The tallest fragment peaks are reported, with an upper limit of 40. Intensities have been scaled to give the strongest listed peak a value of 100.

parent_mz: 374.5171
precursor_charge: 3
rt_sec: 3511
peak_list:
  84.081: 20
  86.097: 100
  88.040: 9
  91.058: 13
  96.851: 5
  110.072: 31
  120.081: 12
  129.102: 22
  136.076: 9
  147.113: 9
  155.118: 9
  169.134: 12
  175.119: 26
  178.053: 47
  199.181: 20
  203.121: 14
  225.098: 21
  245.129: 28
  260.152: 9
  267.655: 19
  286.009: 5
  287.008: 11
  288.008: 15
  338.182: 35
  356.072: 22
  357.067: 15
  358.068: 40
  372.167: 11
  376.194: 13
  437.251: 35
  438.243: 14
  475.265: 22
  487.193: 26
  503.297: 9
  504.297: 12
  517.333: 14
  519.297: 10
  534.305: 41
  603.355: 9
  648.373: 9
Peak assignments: 534.305 -> y(4) | 338.182 -> y(2) | 437.251 -> y(3) | 110.072 -> Imm-H | 175.119 -> y(1) | 487.193 -> b(4) | 225.098 -> b(2) | 267.655 -> y(4)^2 | 120.081 -> Imm-F | 372.167 -> b(3) | 88.040 -> Imm-D | 136.076 -> Imm-Y
Peptide candidates:
- HSFDTPVYR, very strong, 99%
Mods: none
Molecular formula: C51H72N14O15
Calculated monoisotopic mass: 1120.5302 Da
Bonds covered: 7 of 8
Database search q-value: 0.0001
Neutral mass: 1120.529 Da

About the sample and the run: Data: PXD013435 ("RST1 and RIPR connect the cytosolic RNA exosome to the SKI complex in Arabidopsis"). The sample comes from Arabidopsis thaliana. Conditions of this sample: strain: Col-0; material: flower buds. The peptides come from proteins digested with trypsin. What were the spectra measured on? Q Exactive.